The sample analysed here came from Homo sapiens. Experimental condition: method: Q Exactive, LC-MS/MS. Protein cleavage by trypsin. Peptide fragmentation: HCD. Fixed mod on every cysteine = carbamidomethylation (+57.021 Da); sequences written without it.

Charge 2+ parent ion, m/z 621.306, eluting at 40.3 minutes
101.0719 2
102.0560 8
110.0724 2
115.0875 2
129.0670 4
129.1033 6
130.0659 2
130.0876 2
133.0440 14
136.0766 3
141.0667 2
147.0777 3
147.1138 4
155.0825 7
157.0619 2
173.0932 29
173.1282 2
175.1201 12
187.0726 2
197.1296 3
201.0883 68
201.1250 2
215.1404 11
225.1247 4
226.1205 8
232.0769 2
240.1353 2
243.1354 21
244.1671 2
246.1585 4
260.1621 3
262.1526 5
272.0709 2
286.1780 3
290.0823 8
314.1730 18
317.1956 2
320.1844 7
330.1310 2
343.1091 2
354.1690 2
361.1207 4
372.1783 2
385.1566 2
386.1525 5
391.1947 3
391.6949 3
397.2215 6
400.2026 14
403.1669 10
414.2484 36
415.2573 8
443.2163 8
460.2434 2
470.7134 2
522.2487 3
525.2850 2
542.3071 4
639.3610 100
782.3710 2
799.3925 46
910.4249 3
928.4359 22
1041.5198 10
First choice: AELQ[Deamidated]CPQPAAR, probability 0.99
Modified residues: deamidation on Q4
Explained intensity: 84%
Species: Homo sapiens
Observed mass: 1240.597 Da
Fragment ions: 639.3610 [y6] | 201.0883 [b2] | 799.3925 [y7] | 414.2484 [y4] | 173.0932 [a2] | 928.4359 [y8] | 243.1354 [internal EL] | 314.1730 [b3] | 133.0440 [immonium C(cam)] | 400.2026 [y7^2+] | 175.1201 [y1] | 215.1404 [internal EL-CO] | 1041.5198 [y9] | 403.1669 [internal LQ[Deamidated]C] | 226.1205 [internal PQ] | 290.0823 [internal Q[Deamidated]C] | 102.0560 [immonium E] | 443.2163 [b4] | 320.1844 [y6^2+] | 397.2215 [y4-NH3] | 386.1525 [internal CPQ] | 225.1247 [internal EL-H2O] | 246.1585 [y2] | 542.3071 [y5] | 286.1780 [a3] | 101.0719 [immonium Q] | 317.1956 [y3] | 782.3710 [y7-NH3] | 354.1690 [internal ELQ[Deamidated]-H2O] | 372.1783 [internal ELQ[Deamidated]] | 525.2850 [y5-NH3] | 240.1353 [internal PAA]